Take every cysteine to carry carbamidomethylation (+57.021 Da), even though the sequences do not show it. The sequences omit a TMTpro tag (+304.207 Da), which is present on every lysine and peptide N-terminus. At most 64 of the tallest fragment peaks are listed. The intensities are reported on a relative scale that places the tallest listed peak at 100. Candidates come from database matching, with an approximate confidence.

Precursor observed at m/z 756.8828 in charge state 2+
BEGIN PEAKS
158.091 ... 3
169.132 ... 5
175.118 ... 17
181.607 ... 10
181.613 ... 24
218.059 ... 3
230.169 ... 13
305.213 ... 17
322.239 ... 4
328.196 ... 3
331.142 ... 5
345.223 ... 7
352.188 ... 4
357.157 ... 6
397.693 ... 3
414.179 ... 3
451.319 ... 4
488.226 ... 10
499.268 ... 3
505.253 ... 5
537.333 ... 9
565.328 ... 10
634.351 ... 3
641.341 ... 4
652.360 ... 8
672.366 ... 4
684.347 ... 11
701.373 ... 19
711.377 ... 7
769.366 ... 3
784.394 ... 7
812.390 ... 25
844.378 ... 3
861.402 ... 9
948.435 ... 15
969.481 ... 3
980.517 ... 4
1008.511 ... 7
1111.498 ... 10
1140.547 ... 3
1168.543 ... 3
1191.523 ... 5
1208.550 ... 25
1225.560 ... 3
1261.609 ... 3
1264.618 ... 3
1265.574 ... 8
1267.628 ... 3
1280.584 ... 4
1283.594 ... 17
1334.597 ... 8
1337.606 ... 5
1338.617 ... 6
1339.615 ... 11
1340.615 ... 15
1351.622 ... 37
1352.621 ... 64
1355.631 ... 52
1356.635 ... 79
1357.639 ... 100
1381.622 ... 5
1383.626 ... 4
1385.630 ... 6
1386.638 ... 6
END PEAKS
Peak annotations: 175.118 = y1, 345.223 = y3, 505.253 = y4, 701.373 = y6, 861.402 = y7, 948.435 = y8, 1111.498 = y9, 565.328 = b2, 652.360 = b3, 812.390 = b4, 1008.511 = b6, 1168.543 = b7, 1225.560 = b8, 158.091 = y1-NH3, 328.196 = y3-NH3, 488.226 = y4-NH3, 684.347 = y6-NH3, 844.378 = y7-NH3, 634.351 = b3-H2O, 537.333 = a2, 784.394 = a4, 980.517 = a6, 1140.547 = a7, 331.142 = int(CGL), 357.157 = int(CPV), 414.179 = int(PVCG), 305.213 = whole tag
Top hit: PYSCPVCGLR
Confidence: 0.99
Chemical formula: C59[13C]7H106N16[15N]2O18S2
Theoretical neutral mass: 1511.7549 Da
Precursor mass error: -2.6 ppm
Backbone bonds with an ion: 8 of 9
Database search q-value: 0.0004
Protein: POZ-, AT hook-, and zinc finger-containing protein 1 (PATZ1, Q9HBE1)
Taxon: Homo sapiens
Observed mass: 1511.751 Da

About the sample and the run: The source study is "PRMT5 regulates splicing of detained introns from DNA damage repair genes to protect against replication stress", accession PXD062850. Derived from Homo sapiens. The sample: material: Merkel cell carcinoma cells. Digestion was done with trypsin. Spectra were acquired by HCD fragmentation; the instrument was Orbitrap Eclipse.